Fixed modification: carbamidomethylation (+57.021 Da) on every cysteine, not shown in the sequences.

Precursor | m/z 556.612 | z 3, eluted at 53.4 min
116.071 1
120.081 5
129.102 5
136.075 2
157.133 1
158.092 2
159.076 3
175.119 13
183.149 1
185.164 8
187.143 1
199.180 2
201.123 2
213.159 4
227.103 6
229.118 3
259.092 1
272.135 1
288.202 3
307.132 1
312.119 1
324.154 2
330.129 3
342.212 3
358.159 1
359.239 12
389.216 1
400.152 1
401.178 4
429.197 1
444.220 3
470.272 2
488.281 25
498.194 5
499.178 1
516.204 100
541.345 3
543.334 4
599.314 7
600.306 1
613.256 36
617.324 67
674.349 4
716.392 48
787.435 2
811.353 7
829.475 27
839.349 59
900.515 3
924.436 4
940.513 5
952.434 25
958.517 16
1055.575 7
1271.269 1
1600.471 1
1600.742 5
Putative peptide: RDEDPPELVEEAIR [99%]
Modified residues: none
Measured neutral mass: 1666.814 Da
Matched peaks: y1-NH3 (158.092), y1 (175.119), int(LV-CO) (185.164), int(VE-CO) (201.123), int(LV) (213.159), int(PE) (227.103), int(VE) (229.118), int(EE) (259.092), b2 (272.135), y2 (288.202), b5^2+ (307.132), int(EEA-H2O) (312.119), int(PPE) (324.154), int(EEA) (330.129), y3-NH3 (342.212), int(VEE) (358.159), y3 (359.239), b3 (401.178), int(VEEA) (429.197), y4-H2O (470.272), y4 (488.281), b4-H2O (498.194), b4-NH3 (499.178), b4 (516.204), y5-H2O (599.314), b5 (613.256), y5 (617.324), y6 (716.392), a7 (811.353), y7 (829.475), b7 (839.349), a8 (924.436), y8-H2O (940.513), b8 (952.434), y8 (958.517), y9 (1055.575)

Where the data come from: The sample derives from Schistosoma mansoni. The sample: material: esophageal fragment of adult worm; time: adult, 45 days after mouse infection. enzyme=trypsin. The instrument was Q Exactive HF.